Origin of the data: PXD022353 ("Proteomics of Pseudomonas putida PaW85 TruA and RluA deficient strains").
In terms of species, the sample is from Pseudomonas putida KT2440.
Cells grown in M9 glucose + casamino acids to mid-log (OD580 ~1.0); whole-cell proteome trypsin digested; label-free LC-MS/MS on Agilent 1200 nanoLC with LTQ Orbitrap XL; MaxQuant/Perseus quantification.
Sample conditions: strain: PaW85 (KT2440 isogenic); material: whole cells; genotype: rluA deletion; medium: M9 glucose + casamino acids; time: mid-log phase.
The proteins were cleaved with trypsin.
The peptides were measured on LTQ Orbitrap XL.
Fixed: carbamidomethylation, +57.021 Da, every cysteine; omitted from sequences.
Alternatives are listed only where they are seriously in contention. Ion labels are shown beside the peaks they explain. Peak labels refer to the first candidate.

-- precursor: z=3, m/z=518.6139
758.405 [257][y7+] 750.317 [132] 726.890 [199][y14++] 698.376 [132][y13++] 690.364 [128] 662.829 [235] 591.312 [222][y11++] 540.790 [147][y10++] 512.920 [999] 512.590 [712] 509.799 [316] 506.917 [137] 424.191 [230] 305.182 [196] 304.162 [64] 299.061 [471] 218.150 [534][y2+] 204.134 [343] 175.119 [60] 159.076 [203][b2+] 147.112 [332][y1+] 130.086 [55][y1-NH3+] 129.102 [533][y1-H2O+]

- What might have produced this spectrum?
  TGTITHGKPVQTDAK
Est. probability: 0.99
Alternatives: -